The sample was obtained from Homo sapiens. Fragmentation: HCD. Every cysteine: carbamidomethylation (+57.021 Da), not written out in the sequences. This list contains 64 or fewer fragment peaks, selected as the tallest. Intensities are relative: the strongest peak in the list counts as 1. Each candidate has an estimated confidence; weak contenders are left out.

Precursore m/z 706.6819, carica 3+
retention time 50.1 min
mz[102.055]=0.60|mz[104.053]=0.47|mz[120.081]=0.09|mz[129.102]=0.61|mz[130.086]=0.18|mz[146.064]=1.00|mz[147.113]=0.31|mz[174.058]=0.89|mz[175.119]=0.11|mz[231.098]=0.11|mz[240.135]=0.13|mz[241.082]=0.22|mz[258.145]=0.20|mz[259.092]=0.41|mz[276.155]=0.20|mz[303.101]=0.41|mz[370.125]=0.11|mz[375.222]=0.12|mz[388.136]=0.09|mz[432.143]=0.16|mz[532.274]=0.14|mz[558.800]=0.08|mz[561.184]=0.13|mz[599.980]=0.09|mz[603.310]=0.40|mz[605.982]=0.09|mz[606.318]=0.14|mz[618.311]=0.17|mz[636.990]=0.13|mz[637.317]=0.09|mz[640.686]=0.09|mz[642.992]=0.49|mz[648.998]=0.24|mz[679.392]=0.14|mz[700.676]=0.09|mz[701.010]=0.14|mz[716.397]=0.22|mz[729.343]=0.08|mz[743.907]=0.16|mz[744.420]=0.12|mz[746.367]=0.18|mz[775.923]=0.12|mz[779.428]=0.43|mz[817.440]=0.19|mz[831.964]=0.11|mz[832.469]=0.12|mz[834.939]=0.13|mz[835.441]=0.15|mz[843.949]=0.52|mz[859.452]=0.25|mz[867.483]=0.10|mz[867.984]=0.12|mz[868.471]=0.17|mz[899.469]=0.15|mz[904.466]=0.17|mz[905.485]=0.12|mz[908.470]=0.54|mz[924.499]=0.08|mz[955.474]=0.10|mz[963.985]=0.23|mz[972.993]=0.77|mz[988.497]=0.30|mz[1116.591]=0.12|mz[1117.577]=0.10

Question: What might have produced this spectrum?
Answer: [Acetyl]-MEEEAEKLKELQNEVEK (very strong)

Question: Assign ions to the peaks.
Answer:
102.055 imm E
104.053 imm M
129.102 y1-H2O
130.086 y1-NH3
146.064 a1
147.113 y1
174.058 b1
231.098 EE-CO internal
241.082 EE-H2O internal
258.145 y2-H2O
259.092 EE internal
276.155 y2
303.101 b2
370.125 EEE-H2O internal
375.222 y3
388.136 EEE internal
432.143 b3
558.800 y9++
561.184 b4
605.982 y15+++
606.318 y15+++ 13C
618.311 y5
648.998 y16+++
679.392 y11++
700.676 p-H2O+++
701.010 p-NH3+++
729.343 y6-NH3
743.907 y12++
746.367 y6
779.428 y13++
834.939 y14-H2O++
835.441 y14-NH3++
843.949 y14++
859.452 y7
899.469 y15-H2O++
908.470 y15++
963.985 y16-H2O++
972.993 y16++
988.497 y8
1116.591 y9